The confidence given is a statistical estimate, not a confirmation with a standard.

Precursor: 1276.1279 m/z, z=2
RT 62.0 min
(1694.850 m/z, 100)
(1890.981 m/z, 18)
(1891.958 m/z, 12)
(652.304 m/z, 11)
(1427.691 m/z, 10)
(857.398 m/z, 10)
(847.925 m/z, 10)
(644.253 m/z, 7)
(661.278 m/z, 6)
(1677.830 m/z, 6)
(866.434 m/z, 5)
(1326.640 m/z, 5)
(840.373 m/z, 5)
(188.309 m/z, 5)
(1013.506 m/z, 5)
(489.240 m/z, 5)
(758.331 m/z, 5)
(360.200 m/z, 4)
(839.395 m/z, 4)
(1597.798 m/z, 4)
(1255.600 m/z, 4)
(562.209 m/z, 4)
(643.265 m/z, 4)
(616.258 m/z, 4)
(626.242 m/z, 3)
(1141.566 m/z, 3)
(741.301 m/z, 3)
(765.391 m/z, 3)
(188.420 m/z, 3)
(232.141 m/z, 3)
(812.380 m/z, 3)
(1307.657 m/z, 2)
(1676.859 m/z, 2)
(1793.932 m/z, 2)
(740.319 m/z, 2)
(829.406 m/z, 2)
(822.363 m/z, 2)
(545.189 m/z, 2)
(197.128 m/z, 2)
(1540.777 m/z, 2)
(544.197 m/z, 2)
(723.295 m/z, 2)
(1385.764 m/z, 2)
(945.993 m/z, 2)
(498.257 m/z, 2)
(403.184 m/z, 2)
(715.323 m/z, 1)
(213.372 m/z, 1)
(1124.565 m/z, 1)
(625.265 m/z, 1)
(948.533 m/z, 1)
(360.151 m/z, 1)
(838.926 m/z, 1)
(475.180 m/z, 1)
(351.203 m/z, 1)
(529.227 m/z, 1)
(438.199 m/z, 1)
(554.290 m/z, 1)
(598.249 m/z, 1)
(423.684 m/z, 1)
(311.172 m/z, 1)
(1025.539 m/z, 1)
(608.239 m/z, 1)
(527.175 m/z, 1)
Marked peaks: 232.141 = y2 | 360.200 = y3 | 489.240 = y4 | 652.304 = y5 | 765.391 = y6 | 866.434 = y7 | 1013.506 = y8 | 1141.566 = y9 | 1255.600 = y10 | 1326.640 = y11 | 1427.691 = y12 | 1540.777 = y13 | 1597.798 = y14 | 1694.850 = y15 | 847.925 = y15++ | 1793.932 = y16 | 1890.981 = y17 | 945.993 = y17++ | 403.184 = b4 | 661.278 = b7 | 758.331 = b8 | 857.398 = b9 | 1124.565 = b12 | 1676.859 = y15-H2O | 1677.830 = y15-NH3 | 838.926 = y15-H2O++ | 529.227 = b6-H2O | 643.265 = b7-H2O | 644.253 = b7-NH3 | 740.319 = b8-H2O | 741.301 = b8-NH3 | 839.395 = b9-H2O | 840.373 = b9-NH3 | 829.406 = a9 | 197.128 = int(PV) | 311.172 = int(NPV) | 351.203 = int(PVPG) | 360.151 = int(TSGN) | 554.290 = int(PGLTAN)
Best match: VSDTSGNPVPGLTANQFTIYEQGR - confident
Modified residues: none
Molecular formula: C110H171N31O39
Monoisotopic mass: 2550.2350 Da
Share of listed intensity explained: 82%
Bonds covered: 17 of 23
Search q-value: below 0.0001

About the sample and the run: The sample was prepared from Maribacter sp. MAR_2009_72. Recorded for this sample: strain: MAR_2009_72 (DSM 29384); material: cells; medium: HaHa_100V with 0.3 g/L casamino acids; treatment: galactose; dose: 2 g/L; time: harvest at OD600 0.25. For digestion, trypsin was used. The measurements used Q Exactive HF as the mass spectrometer and HCD for fragmentation.